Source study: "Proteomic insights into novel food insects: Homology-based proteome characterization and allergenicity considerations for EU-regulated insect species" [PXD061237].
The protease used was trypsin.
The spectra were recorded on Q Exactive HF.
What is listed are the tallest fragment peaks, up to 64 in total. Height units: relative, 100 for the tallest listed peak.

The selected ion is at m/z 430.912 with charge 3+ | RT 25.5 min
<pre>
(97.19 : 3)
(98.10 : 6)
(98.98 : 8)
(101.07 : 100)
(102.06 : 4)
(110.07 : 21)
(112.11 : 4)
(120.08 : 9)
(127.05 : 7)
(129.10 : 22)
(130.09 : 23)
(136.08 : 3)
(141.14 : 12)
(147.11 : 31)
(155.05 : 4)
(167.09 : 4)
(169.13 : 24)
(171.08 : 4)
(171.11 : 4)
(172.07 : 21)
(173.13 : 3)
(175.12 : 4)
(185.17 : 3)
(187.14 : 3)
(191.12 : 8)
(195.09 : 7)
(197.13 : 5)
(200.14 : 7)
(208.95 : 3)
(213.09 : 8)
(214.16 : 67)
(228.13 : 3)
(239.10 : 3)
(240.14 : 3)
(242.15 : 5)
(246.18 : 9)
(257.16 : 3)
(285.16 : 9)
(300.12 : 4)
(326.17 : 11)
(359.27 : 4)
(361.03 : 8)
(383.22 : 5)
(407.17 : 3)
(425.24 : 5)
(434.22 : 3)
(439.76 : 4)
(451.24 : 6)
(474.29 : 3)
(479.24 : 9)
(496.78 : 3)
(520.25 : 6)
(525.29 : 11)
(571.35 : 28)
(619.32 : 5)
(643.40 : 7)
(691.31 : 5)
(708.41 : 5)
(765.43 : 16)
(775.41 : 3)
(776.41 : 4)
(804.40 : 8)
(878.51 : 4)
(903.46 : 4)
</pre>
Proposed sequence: (+57.02)-ALGNIGHPDIVK, medium
Fragment ions: 101.07 = a1, 110.07 = imm. H, 129.10 = y1-H2O, 130.09 = y1-NH3, 147.11 = y1, 167.09 = int. GH-CO, 171.11 = int. LG, 172.07 = int. GN, 195.09 = int. GH, 200.14 = int. NI-CO, 213.09 = int. PD, 214.16 = a2, 228.13 = int. NI, 242.15 = b2, 246.18 = y2, 285.16 = int. LGN, 326.17 = int. PDI, 359.27 = y3, 383.22 = y7++, 407.17 = int. GHPD, 425.24 = int. PDIV, 439.76 = y8++, 474.29 = y4, 496.78 = y9++, 525.29 = y10++, 571.35 = y5, 708.41 = y6, 765.43 = y7, 878.51 = y8